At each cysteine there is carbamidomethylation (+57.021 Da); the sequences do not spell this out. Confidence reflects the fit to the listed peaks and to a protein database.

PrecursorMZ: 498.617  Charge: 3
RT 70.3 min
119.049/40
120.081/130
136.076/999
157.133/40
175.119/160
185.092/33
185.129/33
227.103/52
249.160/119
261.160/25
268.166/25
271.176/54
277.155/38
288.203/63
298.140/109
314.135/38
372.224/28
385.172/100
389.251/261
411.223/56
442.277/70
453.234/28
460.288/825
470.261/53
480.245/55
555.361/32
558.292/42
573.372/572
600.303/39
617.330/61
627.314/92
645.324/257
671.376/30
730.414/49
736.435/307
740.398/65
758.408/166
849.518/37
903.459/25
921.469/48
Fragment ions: 175.12: y1 | 288.20: y2 | 389.25: y3 | 460.29: y4 | 573.37: y5 | 736.44: y6 | 849.52: y7 | 185.09: b2 | 314.14: b3 | 385.17: b4 | 645.32: b6 | 758.41: b7 | 921.47: b8 | 271.18: y2-NH3 | 372.22: y3-NH3 | 442.28: y4-H2O | 555.36: y5-H2O | 480.25: b5-H2O | 627.31: b6-H2O | 740.40: b7-H2O | 903.46: b8-H2O | 617.33: a6 | 730.41: a7 | 157.13: int AL-CO | 185.13: int AL | 227.10: int PE | 249.16: int LY-CO | 261.16: int LF | 277.16: int LY | 298.14: int PEA | 411.22: int PEAL | 558.29: int PEALF | 671.38: int PEALFL | 120.08: Imm-F | 136.08: Imm-Y
Call: SPEALFLYLATLR
Conf.: 99%
Mods: none; Elemental formula: C71H112N16O19; Calculated monoisotopic mass: 1492.8290 Da; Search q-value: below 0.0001; Observed mass: 1492.829 Da; Order taken from the database: S1-P2, L5-F6

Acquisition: Taxon: Cupriavidus necator H16. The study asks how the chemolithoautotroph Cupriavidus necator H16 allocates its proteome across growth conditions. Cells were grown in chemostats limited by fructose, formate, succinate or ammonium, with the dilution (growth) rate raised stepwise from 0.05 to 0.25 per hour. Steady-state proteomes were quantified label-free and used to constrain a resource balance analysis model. Recorded for this sample: strain: H16 (DSM 428); genome: GCA_000009285.2; material: whole cells; setting: chemostat steady state; medium: minimal medium, ammonium limitation (fructose carbon source); dilution rate: 0.20 per hour. Cleavage enzyme: trypsin. Note that the data were acquired on Q Exactive HF with HCD fragmentation.